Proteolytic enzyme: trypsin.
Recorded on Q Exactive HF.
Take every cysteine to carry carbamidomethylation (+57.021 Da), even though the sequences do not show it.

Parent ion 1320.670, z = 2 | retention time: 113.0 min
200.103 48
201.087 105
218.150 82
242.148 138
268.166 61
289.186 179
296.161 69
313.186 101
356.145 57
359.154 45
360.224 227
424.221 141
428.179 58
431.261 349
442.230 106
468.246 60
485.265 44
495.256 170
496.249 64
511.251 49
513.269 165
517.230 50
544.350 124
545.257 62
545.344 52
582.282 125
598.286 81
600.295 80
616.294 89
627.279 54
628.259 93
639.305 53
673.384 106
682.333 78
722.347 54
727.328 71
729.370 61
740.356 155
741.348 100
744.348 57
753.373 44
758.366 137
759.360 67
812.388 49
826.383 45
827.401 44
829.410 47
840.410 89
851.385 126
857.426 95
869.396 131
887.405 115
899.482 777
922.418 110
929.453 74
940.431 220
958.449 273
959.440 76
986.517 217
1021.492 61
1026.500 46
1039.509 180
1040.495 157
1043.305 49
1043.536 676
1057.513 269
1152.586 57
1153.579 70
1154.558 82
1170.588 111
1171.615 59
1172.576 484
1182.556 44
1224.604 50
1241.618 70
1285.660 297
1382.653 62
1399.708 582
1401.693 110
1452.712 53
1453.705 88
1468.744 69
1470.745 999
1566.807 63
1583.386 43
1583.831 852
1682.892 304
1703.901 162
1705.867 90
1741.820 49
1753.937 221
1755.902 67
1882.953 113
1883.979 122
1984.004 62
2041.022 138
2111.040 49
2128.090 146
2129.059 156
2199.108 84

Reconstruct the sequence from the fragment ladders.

The precursor at m/z 1320.670 with charge 2+ has a neutral mass of 2639.325 Da.

With water plus a proton (19.018) as the starting point, the y ladder from the C-terminus reads:
y2 218.150: +199.132 = a gap consistent with A + K
y3 289.186: +71.036 = A
y4 360.224: +71.038 = A
y5 431.261: +71.037 = A
y6 544.350: +113.089 = L/I
y7 673.384: +129.034 = E
y9 899.482: +226.098 = a gap consistent with E + P
y10 986.517: +87.035 = S
y11 1043.536: +57.019 = G
y12 1172.576: +129.040 = E
y13 1285.660: +113.084 = L/I
y14 1399.708: +114.048 = N
y15 1470.745: +71.037 = A
y16 1583.831: +113.086 = L/I
y17 1682.892: +99.061 = V
y18 1753.937: +71.045 = A
y(n) 2128.090: +374.153 = a gap, not read here
y(n) 2199.108: +71.018 = A
Last y -> MH+ (whole peptide): 441.22 = a gap, not read here

The b ions, taken from the N-terminus, build up from a proton (1.007):
b2 201.087: +200.080 = a gap consistent with A + E
b4 442.230: +241.143 = a gap consistent with L/I + Q
b5 513.269: +71.039 = A
b6 600.295: +87.026 = S
b8 758.366: +158.071 = a gap consistent with A + S, or G + T
b9 887.405: +129.039 = E
b10 958.449: +71.044 = A
b11 1057.513: +99.064 = V
b12 1170.588: +113.075 = L/I
b13 1241.618: +71.030 = A
b15 1468.744: +227.126 = a gap consistent with A + R, or L/I + N, or Q + V

So far the sequence reads <200.080><241.143>AS<158.071>EAVLANLEGS<226.098>ELAAA<199.132>, with masses in place of the unread parts. Read L as L or I.

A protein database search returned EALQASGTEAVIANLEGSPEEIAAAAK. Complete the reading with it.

Gap 200.080 -> EA (200.080)
Gap 241.143 -> LQ (241.143)
Gap 158.071 -> GT (158.069)
Gap 226.098 -> PE (226.095)
Gap 199.132 -> AK (199.132)
Total: 2639.329 Da calculated, 2639.325 Da from the precursor.

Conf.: 99%
Assignments:
ion	m/z
y15	1470.745
y16	1583.831
y9	899.482
y11	1043.536
y14	1399.708
y12	1172.576
y5	431.261
y17	1682.892
y13	1285.660
b10	958.449
b11	1057.513
y4	360.224
y18	1753.937
b10-H2O	940.431
y10	986.517
b11-H2O	1039.509
y3	289.186
b5-H2O	495.256
b5	513.269
b11-NH3	1040.495
b8-H2O	740.356
y22	2128.090
b4-H2O	424.221
int LQ	242.148
y21	2041.022
b8	758.366
b9-H2O	869.396
b6-H2O	582.282
y6	544.350
b9	887.405
y19	1882.953
b12	1170.588
b4	442.230
y7	673.384
b2	201.087
int ALQ	313.186
b8-NH3	741.348
y15-NH3	1453.705
y23	2199.108
y2	218.150
y12-H2O	1154.558
b6	600.295
b13	1241.618
b12-NH3	1153.579
b3-H2O	296.161
b15	1468.744
b5-NH3	496.249
y16-NH3	1566.807
y14-NH3	1382.653
y20	1984.004
b12-H2O	1152.586
int PEE	356.145
b7-H2O	639.305
y15-H2O	1452.712
b13-NH3	1224.604
y22-NH3	2111.040
int QA	200.103
y11-NH3	1026.500
int GTEA	359.154